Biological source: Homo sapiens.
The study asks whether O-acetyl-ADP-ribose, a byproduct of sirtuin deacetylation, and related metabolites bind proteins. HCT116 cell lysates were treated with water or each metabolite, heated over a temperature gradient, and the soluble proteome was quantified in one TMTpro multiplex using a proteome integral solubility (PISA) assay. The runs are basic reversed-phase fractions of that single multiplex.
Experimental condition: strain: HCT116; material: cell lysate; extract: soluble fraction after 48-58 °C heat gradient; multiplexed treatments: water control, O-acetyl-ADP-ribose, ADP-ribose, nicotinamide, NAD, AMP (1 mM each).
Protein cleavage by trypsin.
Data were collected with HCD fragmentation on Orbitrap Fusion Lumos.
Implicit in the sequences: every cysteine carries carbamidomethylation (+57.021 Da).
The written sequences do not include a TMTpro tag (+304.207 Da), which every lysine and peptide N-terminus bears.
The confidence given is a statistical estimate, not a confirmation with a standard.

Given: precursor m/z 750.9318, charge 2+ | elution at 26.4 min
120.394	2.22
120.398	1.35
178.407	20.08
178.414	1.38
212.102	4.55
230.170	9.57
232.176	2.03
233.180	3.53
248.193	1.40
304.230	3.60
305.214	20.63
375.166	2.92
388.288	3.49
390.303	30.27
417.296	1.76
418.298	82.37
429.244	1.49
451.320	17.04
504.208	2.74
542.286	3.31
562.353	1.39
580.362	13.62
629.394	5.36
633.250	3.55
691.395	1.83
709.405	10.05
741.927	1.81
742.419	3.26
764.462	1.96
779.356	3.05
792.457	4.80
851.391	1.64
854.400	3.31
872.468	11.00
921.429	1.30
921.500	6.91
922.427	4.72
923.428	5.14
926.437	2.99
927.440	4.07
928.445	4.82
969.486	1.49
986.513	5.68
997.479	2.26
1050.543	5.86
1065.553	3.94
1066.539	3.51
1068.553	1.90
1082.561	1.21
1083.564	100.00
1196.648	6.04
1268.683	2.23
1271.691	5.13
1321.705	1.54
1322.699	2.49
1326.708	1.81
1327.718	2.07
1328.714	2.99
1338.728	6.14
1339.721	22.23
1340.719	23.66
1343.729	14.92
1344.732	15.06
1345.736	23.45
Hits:
  LPNYEEK (confidence 0.99)
Intensity explained: 62%
Backbone bonds with an ion: 6 of 6
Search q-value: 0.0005
Species: Homo sapiens
Neutral mass: 1499.849 Da
Order not fixed by the main ion series: none
What each peak is: 1083.564 [y6] | 418.298 [b1] | 390.303 [a1] | 305.214 [cleaved tag] | 451.320 [y1] | 580.362 [y2] | 872.468 [y4] | 709.405 [y3] | 921.500 [b5] | 1050.543 [b6] | 986.513 [y5] | 629.394 [b3] | 792.457 [b4] | 212.102 [PN internal] | 1065.553 [y6-18] | 633.250 [PNYEE internal] | 1066.539 [y6-17] | 542.286 [y6(2+)] | 742.419 [precursor-17(2+)] | 375.166 [PNY internal] | 504.208 [PNYE internal] | 764.462 [a4] | 691.395 [y3-18] | 741.927 [precursor-18(2+)] | 969.486 [y5-17] | 562.353 [y2-18]